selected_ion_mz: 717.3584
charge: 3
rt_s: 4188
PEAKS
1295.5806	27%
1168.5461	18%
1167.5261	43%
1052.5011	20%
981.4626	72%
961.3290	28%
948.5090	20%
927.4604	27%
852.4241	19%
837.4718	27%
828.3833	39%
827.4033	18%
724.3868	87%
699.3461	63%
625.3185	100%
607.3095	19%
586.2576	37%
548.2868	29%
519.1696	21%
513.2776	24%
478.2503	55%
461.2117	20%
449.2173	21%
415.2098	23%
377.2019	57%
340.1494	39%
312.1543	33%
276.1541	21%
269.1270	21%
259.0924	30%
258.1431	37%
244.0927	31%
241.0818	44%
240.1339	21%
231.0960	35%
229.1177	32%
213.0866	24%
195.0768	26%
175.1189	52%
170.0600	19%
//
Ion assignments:
y2	276.1541
y3	377.2019
y4	478.2503
y5	625.3185
y6	724.3868
y7	837.4718
b2	259.0924
y2-H2O	258.1431
y5-H2O	607.3095
y8-NH3	948.5090
b2-H2O	241.0818
b3-H2O	340.1494
b7-H2O	852.4241
b8-H2O	981.4626
b9-H2O	1052.5011
b10-H2O	1167.5261
b11-H2O	1295.5806
a2	231.0960
internal EV	229.1177
internal NE	244.0927
internal ELRN	513.2776
Matches:
1. EEVELRNEADQLVFTTEK, very likely
Matched intensity: 61% | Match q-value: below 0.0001 | Protein's organism: Priestia megaterium | Precursor neutral mass: 2149.053 Da

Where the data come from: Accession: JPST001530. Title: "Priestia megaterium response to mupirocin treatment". This one is from Priestia megaterium NBRC 15308 = ATCC 14581. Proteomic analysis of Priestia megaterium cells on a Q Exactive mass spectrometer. Experimental condition: strain: NBRC 15308 (ATCC 14581). Protein digestion was performed with trypsin. The peptides were measured on Q Exactive.